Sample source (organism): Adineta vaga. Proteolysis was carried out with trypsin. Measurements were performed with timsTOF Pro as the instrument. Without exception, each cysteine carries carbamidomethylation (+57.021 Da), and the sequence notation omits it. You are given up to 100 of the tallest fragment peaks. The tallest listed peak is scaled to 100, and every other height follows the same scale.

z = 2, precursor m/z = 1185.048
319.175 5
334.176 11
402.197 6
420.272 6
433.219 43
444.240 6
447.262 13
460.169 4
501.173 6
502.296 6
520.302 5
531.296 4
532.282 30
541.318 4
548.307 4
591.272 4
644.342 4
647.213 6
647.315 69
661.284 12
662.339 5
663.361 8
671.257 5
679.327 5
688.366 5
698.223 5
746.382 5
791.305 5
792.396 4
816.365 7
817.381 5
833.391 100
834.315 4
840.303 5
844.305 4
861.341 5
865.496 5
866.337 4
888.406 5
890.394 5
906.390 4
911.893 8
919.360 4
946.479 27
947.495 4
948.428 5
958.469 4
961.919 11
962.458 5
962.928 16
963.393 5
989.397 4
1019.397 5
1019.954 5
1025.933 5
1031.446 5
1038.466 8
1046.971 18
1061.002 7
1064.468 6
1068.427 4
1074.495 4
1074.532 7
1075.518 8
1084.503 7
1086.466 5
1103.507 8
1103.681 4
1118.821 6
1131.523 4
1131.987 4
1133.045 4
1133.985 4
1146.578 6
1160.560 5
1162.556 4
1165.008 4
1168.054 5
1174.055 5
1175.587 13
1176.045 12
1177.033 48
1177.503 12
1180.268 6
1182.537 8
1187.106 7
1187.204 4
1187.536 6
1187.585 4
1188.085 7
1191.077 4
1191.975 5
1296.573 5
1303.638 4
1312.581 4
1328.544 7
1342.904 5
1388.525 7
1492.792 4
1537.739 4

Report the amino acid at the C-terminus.
Arginine, written R.

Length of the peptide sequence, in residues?
Number of residues: 20.

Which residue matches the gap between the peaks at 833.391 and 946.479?
The step is 113.088; leucine or isoleucine (L/I) has residue mass 113.084 and matches it.

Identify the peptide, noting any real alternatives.
YLGITNEDCQTQIWDVNSGR
Confidence in the match: 99%
Not ruled out: -

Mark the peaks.
319.18 (y3); 433.22 (y4); 532.28 (y5); 647.32 (y6); 833.39 (y7); 946.48 (y8); 1074.53 (y9); 1175.59 (y10); 1303.64 (y11); 961.92 (y16 2+); 1046.97 (y18 2+); 1103.51 (y19 2+); 334.18 (b3); 447.26 (b4); 548.31 (b5); 662.34 (b6); 816.37 (y7-NH3); 1038.47 (y18-NH3 2+); 644.34 (b6-H2O); 888.41 (b8-H2O); 1177.50 (b10-NH3); 1176.05 (p-H2O 2+); 460.17 (internal TNED)

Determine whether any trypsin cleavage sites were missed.
Zero.